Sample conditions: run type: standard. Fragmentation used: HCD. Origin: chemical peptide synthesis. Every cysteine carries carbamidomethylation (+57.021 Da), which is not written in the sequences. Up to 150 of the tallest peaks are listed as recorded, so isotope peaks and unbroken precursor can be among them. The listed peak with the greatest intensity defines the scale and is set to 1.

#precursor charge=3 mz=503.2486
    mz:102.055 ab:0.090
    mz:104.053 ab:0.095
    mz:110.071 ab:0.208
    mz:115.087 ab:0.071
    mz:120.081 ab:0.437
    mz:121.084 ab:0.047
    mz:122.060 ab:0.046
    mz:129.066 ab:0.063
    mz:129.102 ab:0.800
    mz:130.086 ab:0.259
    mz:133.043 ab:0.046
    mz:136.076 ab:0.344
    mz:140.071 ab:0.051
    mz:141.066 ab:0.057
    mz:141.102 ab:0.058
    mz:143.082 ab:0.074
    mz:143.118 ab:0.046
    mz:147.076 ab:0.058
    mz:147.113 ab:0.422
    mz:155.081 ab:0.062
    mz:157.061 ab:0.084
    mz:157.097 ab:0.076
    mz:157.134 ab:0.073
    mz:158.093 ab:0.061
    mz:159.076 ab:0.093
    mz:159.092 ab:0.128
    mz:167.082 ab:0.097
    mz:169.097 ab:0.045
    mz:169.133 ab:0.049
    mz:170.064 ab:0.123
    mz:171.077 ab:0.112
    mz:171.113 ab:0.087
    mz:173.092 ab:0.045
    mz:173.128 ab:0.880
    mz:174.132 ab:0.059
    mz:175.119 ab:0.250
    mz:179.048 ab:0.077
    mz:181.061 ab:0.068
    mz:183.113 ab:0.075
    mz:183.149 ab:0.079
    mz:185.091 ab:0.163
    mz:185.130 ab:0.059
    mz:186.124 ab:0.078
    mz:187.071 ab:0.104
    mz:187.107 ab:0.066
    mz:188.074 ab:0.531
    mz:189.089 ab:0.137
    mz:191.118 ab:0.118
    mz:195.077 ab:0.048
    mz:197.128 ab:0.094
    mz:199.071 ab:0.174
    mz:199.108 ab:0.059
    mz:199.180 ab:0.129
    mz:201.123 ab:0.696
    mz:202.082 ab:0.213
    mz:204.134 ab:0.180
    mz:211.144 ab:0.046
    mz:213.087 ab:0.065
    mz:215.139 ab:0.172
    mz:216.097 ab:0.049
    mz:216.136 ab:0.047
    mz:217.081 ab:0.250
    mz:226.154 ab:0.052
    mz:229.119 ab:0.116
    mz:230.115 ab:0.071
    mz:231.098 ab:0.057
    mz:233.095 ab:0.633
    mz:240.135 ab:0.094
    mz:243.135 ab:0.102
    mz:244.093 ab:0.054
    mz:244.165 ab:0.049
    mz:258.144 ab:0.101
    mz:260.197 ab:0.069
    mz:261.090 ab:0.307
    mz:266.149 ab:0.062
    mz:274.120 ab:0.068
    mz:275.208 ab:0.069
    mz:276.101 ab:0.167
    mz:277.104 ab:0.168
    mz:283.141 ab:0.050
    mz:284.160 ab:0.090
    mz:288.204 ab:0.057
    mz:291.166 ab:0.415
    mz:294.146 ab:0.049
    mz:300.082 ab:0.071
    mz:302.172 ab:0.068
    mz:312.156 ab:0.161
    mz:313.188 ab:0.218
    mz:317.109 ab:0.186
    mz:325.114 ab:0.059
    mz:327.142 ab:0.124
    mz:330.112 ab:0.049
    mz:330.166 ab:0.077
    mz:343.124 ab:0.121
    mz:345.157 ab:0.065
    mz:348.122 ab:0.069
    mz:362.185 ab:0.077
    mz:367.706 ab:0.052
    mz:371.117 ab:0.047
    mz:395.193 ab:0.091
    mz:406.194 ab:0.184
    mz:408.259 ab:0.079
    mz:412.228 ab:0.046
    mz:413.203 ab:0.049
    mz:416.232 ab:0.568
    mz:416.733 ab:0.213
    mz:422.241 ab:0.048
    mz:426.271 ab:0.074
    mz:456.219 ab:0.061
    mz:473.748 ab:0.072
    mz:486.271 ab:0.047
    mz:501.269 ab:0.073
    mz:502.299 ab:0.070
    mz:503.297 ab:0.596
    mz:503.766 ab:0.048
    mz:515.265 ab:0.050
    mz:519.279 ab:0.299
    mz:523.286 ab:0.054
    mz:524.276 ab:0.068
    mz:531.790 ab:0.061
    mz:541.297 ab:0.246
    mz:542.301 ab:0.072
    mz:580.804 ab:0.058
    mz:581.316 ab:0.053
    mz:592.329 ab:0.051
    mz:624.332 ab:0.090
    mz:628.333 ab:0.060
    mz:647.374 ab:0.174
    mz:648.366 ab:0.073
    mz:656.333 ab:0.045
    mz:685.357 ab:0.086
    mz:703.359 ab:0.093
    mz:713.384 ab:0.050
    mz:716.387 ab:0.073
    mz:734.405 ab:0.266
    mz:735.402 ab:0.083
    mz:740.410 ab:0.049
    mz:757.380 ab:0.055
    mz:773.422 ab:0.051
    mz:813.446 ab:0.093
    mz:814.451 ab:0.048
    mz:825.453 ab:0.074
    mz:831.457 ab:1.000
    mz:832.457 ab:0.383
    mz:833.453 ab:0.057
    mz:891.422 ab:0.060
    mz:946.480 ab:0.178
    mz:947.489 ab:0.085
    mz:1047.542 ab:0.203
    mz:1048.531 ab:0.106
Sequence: MESLTDPSKLDSGK, 0.99
Modifications: none
Chemical formula: C62H106N16O25S
Mass error: +0.3 ppm
Measured neutral mass: 1506.724 Da
Labelled peaks: 102.055 immonium E, 104.053 immonium M, 129.102 y1-H2O, 130.086 y1-NH3, 147.113 y1, 186.124 y2-H2O, 187.107 y2-NH3, 204.134 y2, 233.095 a2, 261.090 b2, 284.160 int. SLT-H2O, 291.166 y3, 302.172 int. SLT, 312.156 int. ESL-H2O, 313.188 int. PSK, 330.112 b3-H2O, 330.166 int. ESL, 348.122 b3, 367.706 y7++, 406.194 y4, 416.232 y8++, 416.733 y8++ isotope, 426.271 int. PSKL, 473.748 y9++, 501.269 y5-H2O, 515.265 y10-H2O++, 519.279 y5, 524.276 y10++, 541.297 int. PSKLD, 542.301 int. PSKLD isotope, 580.804 y11++, 624.332 y12++, 628.333 int. PSKLDS, 647.374 y6, 716.387 y7-H2O, 734.405 y7, 735.402 y7 isotope, 813.446 y8-H2O, 814.451 y8-H2O isotope, 831.457 y8, 832.457 y8 isotope, 946.480 y9, 947.489 y9 isotope, 1047.542 y10